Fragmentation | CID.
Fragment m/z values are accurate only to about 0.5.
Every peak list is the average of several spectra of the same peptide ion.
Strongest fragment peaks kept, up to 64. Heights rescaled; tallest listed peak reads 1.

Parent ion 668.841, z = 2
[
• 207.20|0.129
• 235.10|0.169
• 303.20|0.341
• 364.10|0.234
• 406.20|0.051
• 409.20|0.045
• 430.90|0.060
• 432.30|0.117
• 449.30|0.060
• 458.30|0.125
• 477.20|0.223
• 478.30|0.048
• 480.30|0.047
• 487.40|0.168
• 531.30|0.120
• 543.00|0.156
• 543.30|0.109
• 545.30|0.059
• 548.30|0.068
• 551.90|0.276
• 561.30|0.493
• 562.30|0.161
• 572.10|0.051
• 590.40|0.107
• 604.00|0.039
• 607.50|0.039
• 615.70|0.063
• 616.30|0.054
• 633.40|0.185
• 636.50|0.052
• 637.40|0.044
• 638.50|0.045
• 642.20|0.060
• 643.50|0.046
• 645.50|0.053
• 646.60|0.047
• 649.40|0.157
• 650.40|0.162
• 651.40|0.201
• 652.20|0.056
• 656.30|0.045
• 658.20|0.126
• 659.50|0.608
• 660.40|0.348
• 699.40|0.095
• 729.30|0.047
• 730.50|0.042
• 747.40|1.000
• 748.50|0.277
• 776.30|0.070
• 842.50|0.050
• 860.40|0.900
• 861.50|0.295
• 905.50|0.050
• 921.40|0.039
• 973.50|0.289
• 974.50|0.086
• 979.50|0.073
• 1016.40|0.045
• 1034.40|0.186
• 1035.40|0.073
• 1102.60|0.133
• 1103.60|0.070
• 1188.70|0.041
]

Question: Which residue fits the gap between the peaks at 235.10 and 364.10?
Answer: The spacing of 129.00 matches glutamate (E), whose residue mass is 129.04.

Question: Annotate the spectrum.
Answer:
y2 +KR 303.20
y3 +E 432.30
y4 +E 561.30
y6 +AD 747.40
y7 +L 860.40
y7++ 430.90
y8 +I 973.50
y8++ 487.40
y9 +E 1102.60
y9++ 551.90
b2 +AY 235.10
b3 +E 364.10
b4 +I 477.20
b5 +L 590.40
b7 +AD 776.30
b8 +E 905.50
b9 +E 1034.40
y4-H2O 543.30
y5-H2O 658.20
y6-H2O 729.30
y7-H2O 842.50
y9-H2O++ 543.00
b9-H2O 1016.40
a2 207.20
a4 449.30
y10++ or a6 633.40
precursor-H2O++ 659.50
b4 iso1 478.30
y4 iso1 562.30
y6 iso1 748.50
y7 iso1 861.50
y8 iso1 974.50
b9 iso1 1035.40
y9 iso1 1103.60

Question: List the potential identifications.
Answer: AYEILADEEKR
Confidence: 99%